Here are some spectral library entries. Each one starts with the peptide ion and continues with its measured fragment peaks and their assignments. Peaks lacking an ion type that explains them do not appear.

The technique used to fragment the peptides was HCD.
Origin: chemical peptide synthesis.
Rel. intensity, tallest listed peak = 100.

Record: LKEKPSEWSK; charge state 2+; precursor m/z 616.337
129.102(100) y1-H2O
733.348(40) y6
990.486(17) y8
147.112(15) y1
371.227(14) b3
130.086(14) y1-NH3
234.144(13) y2
559.796(13) y9^2+
861.449(10) y7
972.481(9) y8-H2O
314.133(8) PSE internal
636.298(6) y5
420.220(6) y3
242.185(6) b2
216.133(5) y2-H2O
Certainty: near certain

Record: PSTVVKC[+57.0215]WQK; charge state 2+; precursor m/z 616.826
268.129(100) b3-H2O
621.281(87) y4
848.446(81) y6
129.102(80) y1-H2O
749.377(76) y5
157.097(60) a2
286.139(49) b3
185.092(46) b2
147.113(41) y1
385.208(38) b4
1135.593(34) y9
947.511(33) y7
167.081(33) b2-H2O
461.250(33) y3
1048.557(30) y8
347.116(30) C[+57.0215]W internal
367.198(28) b4-H2O
130.086(28) y1-NH3
258.144(27) a3
357.213(27) a4
270.144(23) STV-H2O internal
319.121(22) C[+57.0215]W-CO internal
173.129(20) TV-CO internal
257.161(19) y2-H2O
159.092(17) imm(W)
201.123(16) TV internal
315.142(16) WQ internal
484.278(16) b5
604.252(15) y4-NH3
228.170(15) VK internal
568.299(15) y9^2+
288.155(14) STV internal
275.172(14) y2
732.354(14) y5-NH3
524.783(13) y8^2+
475.176(13) C[+57.0215]WQ internal
603.269(13) y4-H2O
831.414(12) y6-NH3
388.202(11) VKC[+57.0215] internal
574.281(10) VKC[+57.0215]W internal
387.223(10) STVV internal
515.780(9) y8-H2O^2+
Certainty: near certain

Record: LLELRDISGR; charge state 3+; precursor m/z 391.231
473.259(100) y8^2+
529.801(87) y9^2+
408.738(28) y7^2+
199.180(21) a2
464.254(12) y8-H2O^2+
432.256(5) y4
227.175(4) b2
319.172(3) y3
547.283(3) y5
514.262(2) ELRD internal
352.196(2) y6^2+
215.138(2) LE-CO internal
521.290(2) y9-NH3^2+
175.119(2) y1
686.360(1) y6-NH3
799.441(1) y7-NH3
243.134(1) LE internal
Certainty: near certain

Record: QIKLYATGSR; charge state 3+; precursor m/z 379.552
136.076(100) imm(Y)
420.220(66) y4
319.172(58) y3
175.119(38) y1
491.257(36) y5
466.303(29) b4-NH3
158.092(22) y1-NH3
473.246(18) y5-H2O
654.320(14) y6
245.124(14) y2-NH3
224.137(14) b2-H2O
302.145(13) y3-NH3
262.151(13) y2
403.193(10) y4-NH3
214.155(10) a2
402.207(8) y4-H2O
767.404(7) y7
636.308(7) y6-H2O
112.087(7) imm(R-NH3)
352.234(7) b3-H2O
353.217(5) b3-NH3
301.161(5) y3-H2O
465.318(5) b4-H2O
173.093(4) AT internal
Certainty: near certain

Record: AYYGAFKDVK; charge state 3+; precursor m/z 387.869
136.076(100) imm(Y)
207.113(54) a2
246.181(46) y2
764.430(34) y7
464.250(25) y8^2+
299.139(19) YY-CO internal
129.102(16) y1-H2O
147.113(15) y1
221.092(9) YG internal
382.718(9) y7^2+
636.371(9) y5
707.409(8) y6
235.108(7) b2
292.129(6) YGA internal
545.782(6) y9^2+
130.086(6) y1-NH3
927.491(4) y8
489.303(4) y4
361.208(4) y3
228.170(4) y2-H2O
276.171(4) FK internal
391.198(4) FKD internal
327.134(3) YY internal
120.081(3) imm(F)
354.209(3) y6^2+
193.097(2) YG-CO internal
439.195(2) YGAF internal
384.157(2) YYG internal
746.425(1) y7-H2O
318.691(1) y5^2+
455.739(1) y8-NH3^2+
244.128(1) KD internal
404.231(1) GAFK internal
343.200(1) y3-H2O
229.153(1) y2-NH3
276.135(1) GAF internal
Certainty: near certain

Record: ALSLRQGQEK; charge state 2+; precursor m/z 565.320
129.102(100) y1-H2O
157.133(92) a2
945.508(73) y8
147.113(39) y1
928.486(34) y8-NH3
130.086(34) y1-NH3
955.532(30) a9
854.487(29) b8
185.128(28) b2
258.144(24) y2-H2O
983.525(21) b9
826.487(20) a8
473.262(19) y8^2+
529.805(16) y9^2+
858.474(14) y7
745.398(12) y6
102.054(11) imm(E)
541.338(11) b5
112.086(10) imm(R-NH3)
272.161(10) b3
726.420(10) b7
837.446(9) b8-NH3
Certainty: near certain